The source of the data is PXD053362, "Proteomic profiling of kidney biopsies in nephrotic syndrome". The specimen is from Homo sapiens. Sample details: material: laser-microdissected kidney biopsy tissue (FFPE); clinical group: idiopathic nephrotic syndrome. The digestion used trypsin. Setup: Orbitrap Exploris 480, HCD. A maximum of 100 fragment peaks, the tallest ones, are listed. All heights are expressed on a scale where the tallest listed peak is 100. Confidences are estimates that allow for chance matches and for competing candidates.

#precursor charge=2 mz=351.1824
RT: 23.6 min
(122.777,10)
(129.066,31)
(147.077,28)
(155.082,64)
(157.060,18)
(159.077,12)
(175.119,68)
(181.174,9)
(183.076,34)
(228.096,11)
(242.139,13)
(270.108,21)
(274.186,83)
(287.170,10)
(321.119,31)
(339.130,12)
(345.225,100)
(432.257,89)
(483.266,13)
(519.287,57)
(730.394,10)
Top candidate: (pyro)-QASSAVR
Posterior probability: 99%
PTMs: cyclisation to pyroglutamate on the N-terminus | Formula: C28H48N10O11 | Matched intensity: 75% | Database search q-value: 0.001 | Species: Homo sapiens
Assignments: [(345.225, "y3"), (432.257, "y4"), (274.186, "y2"), (175.119, "y1"), (155.082, "a2"), (519.287, "y5"), (183.076, "b2"), (270.108, "b3"), (339.130, "b4-H2O"), (159.077, "int(AS)")]